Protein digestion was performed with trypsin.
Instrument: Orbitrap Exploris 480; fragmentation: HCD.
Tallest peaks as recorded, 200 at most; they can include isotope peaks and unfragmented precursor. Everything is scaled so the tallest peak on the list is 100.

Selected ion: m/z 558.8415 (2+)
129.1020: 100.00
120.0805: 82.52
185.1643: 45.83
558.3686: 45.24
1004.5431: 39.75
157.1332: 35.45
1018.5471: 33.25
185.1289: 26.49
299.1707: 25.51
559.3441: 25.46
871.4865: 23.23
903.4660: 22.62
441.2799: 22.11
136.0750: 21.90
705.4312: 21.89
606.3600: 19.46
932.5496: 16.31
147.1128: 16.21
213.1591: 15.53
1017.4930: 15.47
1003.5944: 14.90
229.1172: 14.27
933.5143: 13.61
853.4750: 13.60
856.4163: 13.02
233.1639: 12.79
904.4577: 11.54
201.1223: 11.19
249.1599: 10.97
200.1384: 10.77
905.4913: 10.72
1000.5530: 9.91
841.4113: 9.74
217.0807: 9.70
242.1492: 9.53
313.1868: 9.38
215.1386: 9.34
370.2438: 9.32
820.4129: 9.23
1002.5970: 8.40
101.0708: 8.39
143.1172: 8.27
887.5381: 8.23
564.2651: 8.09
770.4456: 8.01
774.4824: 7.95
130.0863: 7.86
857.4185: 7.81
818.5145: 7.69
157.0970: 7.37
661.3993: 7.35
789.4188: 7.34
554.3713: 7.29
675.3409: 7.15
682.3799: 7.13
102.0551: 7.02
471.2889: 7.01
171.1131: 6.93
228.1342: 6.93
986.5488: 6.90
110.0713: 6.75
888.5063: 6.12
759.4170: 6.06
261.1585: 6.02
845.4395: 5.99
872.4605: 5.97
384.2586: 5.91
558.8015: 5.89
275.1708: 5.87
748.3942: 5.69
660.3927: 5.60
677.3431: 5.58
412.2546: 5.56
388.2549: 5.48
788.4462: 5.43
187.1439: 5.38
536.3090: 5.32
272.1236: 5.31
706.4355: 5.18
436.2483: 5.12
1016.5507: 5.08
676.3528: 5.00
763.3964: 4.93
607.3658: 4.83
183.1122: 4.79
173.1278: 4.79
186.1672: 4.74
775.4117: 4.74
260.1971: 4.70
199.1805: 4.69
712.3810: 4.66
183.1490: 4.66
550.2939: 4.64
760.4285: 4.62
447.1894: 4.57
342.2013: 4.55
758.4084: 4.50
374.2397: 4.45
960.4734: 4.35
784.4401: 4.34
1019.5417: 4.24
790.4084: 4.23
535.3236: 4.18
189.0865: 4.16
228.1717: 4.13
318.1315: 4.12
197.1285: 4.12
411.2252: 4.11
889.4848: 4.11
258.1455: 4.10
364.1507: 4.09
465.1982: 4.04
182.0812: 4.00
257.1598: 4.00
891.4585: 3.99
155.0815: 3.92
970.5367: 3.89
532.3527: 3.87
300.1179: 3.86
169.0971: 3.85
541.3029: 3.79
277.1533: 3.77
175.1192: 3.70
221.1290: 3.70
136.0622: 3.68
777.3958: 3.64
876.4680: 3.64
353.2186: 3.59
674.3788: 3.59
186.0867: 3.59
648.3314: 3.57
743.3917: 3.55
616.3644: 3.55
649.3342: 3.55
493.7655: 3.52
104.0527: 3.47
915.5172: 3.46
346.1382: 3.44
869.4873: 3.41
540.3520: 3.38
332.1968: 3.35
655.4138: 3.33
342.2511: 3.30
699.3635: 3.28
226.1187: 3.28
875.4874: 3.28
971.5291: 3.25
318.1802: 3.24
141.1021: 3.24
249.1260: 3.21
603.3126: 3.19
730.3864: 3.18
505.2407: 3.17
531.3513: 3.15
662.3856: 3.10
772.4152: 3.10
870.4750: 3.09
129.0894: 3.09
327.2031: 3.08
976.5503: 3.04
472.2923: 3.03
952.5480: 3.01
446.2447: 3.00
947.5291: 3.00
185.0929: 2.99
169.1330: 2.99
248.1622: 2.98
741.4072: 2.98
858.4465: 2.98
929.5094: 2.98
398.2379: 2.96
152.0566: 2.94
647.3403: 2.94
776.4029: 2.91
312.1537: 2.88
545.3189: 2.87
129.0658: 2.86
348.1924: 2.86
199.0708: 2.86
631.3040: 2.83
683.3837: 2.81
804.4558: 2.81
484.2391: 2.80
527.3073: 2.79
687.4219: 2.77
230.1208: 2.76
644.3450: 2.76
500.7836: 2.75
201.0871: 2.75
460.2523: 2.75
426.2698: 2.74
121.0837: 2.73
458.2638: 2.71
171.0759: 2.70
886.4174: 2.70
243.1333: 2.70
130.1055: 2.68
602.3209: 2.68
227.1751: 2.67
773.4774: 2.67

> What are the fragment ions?
y1-H2O 129.1020, imm F 120.0805, a2 157.1332, b2 185.1289, b3 299.1707, y6 705.4312, y5 606.3600, y8 932.5496, y1 147.1128, y9 1003.5944, y3-H2O 370.2438, imm Q 101.0708, y1-NH3 130.0863, y7 818.5145, a4 384.2586, y2 275.1708, b4 412.2546, y3 388.2549, y6 13C 706.4355, y5 13C 607.3658, y4 535.3236, y2-NH3 258.1455, y2-H2O 257.1598, y6 2+ 353.2186, internal AFL 332.1968, internal VAF 318.1802, internal NLV 327.2031, internal ANLV 398.2379, internal AFLQ 460.2523, imm F 13C 121.0837, y8-NH3 2+ 458.2638, y1-H2O 13C 130.1055

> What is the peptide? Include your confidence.
IANLVAFLQK
How sure: almost certain, 99%
Probable co-eluting peptide: LDLLEGLLTK/2 at m/z 557.84, with b2 229.1172, y2 248.1622, b3 342.2013, y5 531.3513, y6 660.3927, y7 773.4774